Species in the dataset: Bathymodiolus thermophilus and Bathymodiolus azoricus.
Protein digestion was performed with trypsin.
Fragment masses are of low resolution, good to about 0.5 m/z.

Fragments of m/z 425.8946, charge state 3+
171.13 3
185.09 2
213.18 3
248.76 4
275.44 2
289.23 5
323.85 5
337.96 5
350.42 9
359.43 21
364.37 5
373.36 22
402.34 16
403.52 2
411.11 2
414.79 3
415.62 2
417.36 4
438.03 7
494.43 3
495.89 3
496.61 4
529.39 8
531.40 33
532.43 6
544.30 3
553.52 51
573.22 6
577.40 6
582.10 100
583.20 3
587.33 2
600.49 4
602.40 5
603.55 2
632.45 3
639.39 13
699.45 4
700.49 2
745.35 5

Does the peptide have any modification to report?
No reportable modification.

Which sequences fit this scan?
LGDKYPAELNR (confident)

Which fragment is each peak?
171.13 b_2
337.96 b_6 2+
350.42 y_6 2+
373.36 b_7 2+
402.34 y_3
403.52 y_3 M+1
438.03 b_8 2+
494.43 b_9 2+
495.89 y_8 2+
531.40 y_4
532.43 y_4 M+1
553.52 y_9 2+
577.40 b_5
582.10 y_10 2+
602.40 y_5
603.55 y_5 M+1
699.45 y_6
700.49 y_6 M+1

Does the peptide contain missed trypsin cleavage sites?
Number missed: 1, directly after K4.

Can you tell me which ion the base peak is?
What appears at m/z 582.10 is y_10 2+, namely the last 10 residues (GDKYPAELNR), charge 2+.

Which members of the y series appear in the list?
y3, y4, y5, y6, y8, y9 and y10.

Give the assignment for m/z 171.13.
Ion: b_2. m/z: 171.13. Corresponds to the first 2 residues (LG), charge 1+.